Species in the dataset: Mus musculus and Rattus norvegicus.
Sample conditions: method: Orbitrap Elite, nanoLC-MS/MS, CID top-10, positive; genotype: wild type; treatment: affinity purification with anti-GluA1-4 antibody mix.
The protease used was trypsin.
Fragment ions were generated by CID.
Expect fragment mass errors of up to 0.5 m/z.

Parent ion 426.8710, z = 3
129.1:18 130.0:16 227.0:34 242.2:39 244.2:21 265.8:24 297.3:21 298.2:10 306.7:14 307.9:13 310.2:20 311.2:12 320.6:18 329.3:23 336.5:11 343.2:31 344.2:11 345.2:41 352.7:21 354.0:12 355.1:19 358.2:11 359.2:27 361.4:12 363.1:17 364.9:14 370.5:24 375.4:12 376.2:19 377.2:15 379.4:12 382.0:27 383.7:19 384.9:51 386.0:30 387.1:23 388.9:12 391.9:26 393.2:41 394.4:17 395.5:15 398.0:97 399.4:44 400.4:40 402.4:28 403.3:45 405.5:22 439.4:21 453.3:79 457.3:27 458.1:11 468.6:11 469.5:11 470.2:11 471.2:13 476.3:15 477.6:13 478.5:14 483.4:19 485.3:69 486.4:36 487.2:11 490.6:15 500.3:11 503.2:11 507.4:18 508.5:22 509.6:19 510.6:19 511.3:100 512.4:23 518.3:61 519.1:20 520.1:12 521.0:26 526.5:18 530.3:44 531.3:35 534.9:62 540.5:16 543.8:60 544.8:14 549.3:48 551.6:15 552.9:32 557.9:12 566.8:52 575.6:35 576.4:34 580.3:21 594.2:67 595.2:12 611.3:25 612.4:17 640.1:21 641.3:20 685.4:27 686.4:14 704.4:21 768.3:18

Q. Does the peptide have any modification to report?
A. Yes. On the peptide: propionamide on C6 and oxidation on M8.

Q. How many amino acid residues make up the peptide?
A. 10 residues in total.

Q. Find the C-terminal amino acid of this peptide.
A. Residue: lysine (K).

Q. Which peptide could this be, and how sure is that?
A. SRPGLC(+71.04)HM(+15.99)YK
ID confidence: fairly confident, 90%

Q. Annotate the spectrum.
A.
* 310.2 = y2
* 457.3 = y3
* 594.2 = y4
* 768.3 = y5
* 384.9 = y5^2
* 518.3 = y8^2
* 244.2 = b2
* 511.3 = b5
* 685.4 = b6
* 343.2 = b6^2
* 485.3 = b8^2
* 566.8 = b9^2
* 398.0 = y9^3 or b4
* 458.1 = y3+i
* 512.4 = b5+i
* 595.2 = y4+i
* 686.4 = b6+i

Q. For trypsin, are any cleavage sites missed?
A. Missed cleavages: none.

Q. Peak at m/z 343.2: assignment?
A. Ion: b6^2. m/z: 343.2. Corresponds to the first 6 residues (SRPGLC), charge 2+.

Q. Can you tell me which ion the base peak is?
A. It is b5 at m/z 511.3: the first 5 residues (SRPGL), charge 1+.

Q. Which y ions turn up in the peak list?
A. y2, y3, y4, y5 and y8.